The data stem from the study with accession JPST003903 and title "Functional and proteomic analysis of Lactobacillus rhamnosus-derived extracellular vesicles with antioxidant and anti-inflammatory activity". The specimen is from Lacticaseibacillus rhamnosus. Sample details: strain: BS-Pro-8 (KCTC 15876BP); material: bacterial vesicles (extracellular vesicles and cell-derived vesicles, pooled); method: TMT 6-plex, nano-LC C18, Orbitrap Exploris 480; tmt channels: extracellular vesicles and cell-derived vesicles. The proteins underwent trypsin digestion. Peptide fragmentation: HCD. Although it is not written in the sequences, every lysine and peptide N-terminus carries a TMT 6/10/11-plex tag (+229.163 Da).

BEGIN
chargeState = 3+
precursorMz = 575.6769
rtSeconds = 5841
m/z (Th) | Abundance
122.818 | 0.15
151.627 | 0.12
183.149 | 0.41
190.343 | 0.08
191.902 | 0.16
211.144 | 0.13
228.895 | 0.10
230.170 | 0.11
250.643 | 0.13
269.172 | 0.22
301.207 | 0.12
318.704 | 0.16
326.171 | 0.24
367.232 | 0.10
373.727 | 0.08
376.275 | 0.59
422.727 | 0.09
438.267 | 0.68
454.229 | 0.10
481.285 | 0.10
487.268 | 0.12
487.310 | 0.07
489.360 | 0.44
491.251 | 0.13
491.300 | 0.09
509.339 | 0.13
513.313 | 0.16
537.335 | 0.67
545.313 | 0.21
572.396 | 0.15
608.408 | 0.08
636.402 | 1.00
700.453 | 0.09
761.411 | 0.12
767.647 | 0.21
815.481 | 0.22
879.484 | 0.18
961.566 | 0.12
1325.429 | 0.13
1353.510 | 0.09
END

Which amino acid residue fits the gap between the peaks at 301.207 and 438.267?
The distance between the peaks is 137.060, which fits the residue mass of histidine (H), 137.059.

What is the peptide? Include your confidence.
AHVVPIDQM[Oxidation]IK (confidence 99%)

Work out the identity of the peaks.
183.15 [internal PI-CO], 211.14 [internal PI], 230.17 [tag ion], 269.17 [b3(2+)], 301.21 [b1], 318.70 [b4(2+)], 326.17 [internal PID], 367.23 [b5(2+)], 376.28 [y1], 438.27 [b2], 454.23 [internal PIDQ], 481.29 [b7(2+)], 489.36 [y2], 509.34 [a3], 537.34 [b3], 545.31 [b8(2+)], 572.40 [y3-CH4SO], 608.41 [a4], 636.40 [b4], 700.45 [y4-CH4SO], 815.48 [y5-CH4SO], 879.48 [y5], 961.57 [b7]

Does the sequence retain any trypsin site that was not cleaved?
No.

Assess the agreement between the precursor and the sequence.
The calculated m/z is 575.6760, so the error is +1.6 ppm.

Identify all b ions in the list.
b1, b2, b3, b4, b5, b7 and b8.

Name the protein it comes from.
PTS system mannose-specific EIIAB component (manX, A0A0D6U8M1), residues 213 to 223.